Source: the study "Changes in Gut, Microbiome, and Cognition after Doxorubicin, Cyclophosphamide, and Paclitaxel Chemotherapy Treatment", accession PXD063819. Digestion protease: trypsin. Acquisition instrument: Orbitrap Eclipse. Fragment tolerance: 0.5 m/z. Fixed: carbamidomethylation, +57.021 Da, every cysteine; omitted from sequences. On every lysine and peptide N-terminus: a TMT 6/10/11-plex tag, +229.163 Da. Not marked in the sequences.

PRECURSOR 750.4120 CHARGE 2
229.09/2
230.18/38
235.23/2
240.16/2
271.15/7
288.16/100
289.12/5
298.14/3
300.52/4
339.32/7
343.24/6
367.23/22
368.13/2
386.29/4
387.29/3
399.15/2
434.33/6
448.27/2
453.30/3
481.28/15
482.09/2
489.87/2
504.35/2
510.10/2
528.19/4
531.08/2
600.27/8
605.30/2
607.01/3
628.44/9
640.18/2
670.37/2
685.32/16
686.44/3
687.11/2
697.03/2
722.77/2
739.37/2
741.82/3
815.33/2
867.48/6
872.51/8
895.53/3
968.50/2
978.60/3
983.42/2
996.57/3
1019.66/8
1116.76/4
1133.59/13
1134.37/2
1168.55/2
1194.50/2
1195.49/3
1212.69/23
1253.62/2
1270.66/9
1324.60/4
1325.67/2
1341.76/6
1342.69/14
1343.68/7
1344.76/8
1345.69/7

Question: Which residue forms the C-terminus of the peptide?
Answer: It is arginine (R).

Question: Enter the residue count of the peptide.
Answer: It contains 11 residues.

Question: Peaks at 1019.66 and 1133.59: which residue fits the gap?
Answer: Gap of 113.93 observed, consistent with residue mass 114.04 for asparagine (N).

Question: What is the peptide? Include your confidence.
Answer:
1. HNFGPITTDIR | 99%

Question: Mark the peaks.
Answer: 288.16 = y2; 1212.69 = b9; 367.23 = b1; 685.32 = b4; 481.28 = b2; 1133.59 = y10; 628.44 = b3; 600.27 = a3; 872.51 = y8; 1019.66 = y9; 271.15 = y2-NH3; 339.32 = a1; 867.48 = a6; 386.29 = y3-NH3; 895.53 = b6; 453.30 = a2; 686.44 = b4 M+1; 996.57 = b7; 978.60 = b7-H2O; 605.30 = y5; 368.13 = b1 M+1; 482.09 = b2 M+1; 504.35 = y4